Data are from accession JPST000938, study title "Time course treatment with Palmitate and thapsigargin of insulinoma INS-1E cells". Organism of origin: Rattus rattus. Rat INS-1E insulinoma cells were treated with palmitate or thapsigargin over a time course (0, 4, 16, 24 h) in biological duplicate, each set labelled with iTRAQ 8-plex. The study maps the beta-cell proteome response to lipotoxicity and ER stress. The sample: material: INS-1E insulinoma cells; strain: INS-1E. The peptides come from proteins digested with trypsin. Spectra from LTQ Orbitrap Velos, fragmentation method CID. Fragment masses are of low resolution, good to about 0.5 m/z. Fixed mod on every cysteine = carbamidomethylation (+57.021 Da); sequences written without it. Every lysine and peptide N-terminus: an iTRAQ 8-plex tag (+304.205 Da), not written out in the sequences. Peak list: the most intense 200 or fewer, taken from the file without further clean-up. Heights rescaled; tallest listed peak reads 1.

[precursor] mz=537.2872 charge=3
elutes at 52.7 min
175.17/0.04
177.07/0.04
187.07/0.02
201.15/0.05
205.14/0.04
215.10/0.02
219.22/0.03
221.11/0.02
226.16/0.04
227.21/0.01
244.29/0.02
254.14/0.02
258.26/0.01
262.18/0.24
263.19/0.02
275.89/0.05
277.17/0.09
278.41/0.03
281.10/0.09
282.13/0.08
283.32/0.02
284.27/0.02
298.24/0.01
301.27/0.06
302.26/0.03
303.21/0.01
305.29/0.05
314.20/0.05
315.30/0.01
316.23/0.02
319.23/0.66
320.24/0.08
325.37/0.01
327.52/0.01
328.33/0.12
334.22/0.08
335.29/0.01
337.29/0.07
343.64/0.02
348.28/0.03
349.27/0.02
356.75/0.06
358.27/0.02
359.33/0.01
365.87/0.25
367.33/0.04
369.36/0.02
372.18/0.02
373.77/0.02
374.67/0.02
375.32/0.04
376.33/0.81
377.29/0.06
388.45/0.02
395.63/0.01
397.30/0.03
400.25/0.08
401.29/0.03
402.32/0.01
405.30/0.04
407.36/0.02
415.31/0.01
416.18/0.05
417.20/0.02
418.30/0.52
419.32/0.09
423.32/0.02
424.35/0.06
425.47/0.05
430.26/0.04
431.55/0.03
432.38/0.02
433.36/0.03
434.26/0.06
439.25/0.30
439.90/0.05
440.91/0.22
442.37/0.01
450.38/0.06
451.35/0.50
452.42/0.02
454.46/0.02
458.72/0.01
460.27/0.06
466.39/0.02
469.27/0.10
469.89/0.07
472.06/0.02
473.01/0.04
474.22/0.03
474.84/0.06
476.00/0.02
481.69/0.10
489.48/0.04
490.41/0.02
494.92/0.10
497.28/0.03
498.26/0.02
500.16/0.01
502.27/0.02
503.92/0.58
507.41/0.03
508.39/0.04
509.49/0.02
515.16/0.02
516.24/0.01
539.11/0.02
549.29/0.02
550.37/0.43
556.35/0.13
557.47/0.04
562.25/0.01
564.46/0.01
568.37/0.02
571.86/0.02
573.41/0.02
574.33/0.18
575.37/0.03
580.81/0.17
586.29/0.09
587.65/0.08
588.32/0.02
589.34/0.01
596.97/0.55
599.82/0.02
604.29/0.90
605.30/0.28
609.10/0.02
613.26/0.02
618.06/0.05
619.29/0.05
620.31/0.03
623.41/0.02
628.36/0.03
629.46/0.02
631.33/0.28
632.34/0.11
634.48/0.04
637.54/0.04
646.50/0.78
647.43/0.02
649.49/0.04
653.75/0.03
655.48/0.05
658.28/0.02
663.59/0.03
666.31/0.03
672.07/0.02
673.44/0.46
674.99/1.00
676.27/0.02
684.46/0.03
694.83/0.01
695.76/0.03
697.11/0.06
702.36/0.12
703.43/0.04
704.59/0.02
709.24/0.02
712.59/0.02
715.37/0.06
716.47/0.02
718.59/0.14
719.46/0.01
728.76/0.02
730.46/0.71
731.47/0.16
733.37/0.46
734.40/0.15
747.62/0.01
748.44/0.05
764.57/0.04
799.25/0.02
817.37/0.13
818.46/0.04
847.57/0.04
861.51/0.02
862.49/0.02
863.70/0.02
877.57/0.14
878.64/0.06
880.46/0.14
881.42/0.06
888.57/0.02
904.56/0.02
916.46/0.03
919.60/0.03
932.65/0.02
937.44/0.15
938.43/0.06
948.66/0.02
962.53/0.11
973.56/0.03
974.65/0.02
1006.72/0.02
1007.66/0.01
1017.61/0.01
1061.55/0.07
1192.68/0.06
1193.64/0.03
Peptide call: APTVGFEADVGSR
Estimated confidence: 99%
PTMs: only the fixed ones
Elemental formula: C63[13C]7H112N19[15N]O23
Error: -1.0 ppm
Explained intensity: 62%
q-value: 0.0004
Measured neutral mass: 1608.840 Da
Assigned peaks: 175.17 = y1+; 262.18 = y2+; 319.23 = y3+; 418.30 = y4+; 604.29 = y6+; 733.37 = y7+; 880.46 = y8+; 440.91 = y8++; 937.44 = y9+; 469.27 = y9++; 376.33 = b1+; 574.33 = b3+; 673.44 = b4+; 730.46 = b5+; 365.87 = b5++; 877.57 = b6+; 439.25 = b6++; 503.92 = b7++; 1192.68 = b9+; 596.97 = b9++; 646.50 = b10++; 674.99 = b11++; 718.59 = b12++; 400.25 = y4-H2O+; 586.29 = y6-H2O+; 556.35 = b3-H2O+; 655.48 = b4-H2O+; 494.92 = b7-H2O++; 348.28 = a1+; 377.29 = b1+ 13C; 419.32 = y4+ 13C; 557.47 = b3-H2O+ 13C; 575.37 = b3+ 13C; 605.30 = y6+ 13C; 731.47 = b5+ 13C; 734.40 = y7+ 13C; 878.64 = b6+ 13C; 881.42 = y8+ 13C; 938.43 = y9+ 13C; 1193.64 = b9+ 13C